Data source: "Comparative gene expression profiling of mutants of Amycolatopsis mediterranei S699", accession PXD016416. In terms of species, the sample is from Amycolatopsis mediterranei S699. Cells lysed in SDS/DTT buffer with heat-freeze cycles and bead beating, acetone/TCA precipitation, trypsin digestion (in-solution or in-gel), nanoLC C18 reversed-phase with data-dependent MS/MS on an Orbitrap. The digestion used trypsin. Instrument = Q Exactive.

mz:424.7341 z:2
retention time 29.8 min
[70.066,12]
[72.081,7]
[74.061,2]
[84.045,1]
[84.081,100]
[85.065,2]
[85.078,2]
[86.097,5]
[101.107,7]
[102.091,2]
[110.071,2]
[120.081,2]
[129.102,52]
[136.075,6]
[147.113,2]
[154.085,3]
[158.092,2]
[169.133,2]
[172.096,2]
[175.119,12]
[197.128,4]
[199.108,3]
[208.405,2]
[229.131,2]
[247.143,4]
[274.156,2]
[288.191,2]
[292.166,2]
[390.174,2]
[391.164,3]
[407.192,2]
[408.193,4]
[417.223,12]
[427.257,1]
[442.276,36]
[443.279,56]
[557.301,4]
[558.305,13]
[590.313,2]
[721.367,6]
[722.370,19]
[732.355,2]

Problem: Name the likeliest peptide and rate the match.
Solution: {"KYDPVAR": 0.98}

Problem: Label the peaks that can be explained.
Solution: immonium K-NH3 (84.081); y_4 (442.276); y_1 (175.119); immonium P (70.066); a_1 (101.107); immonium V (72.081); immonium Y (136.075); y_5 (557.301); b_3 (407.192); b_2-H2O (274.156); y_1-NH3 (158.092); y_2-NH3 (229.131); b_2 (292.166)

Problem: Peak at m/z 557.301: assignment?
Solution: The ion observed at m/z 557.301 is y_5. It represents the last 5 residues (DPVAR), charge 1+.

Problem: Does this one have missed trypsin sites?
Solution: Cleavage was missed after K1, for a total of 1.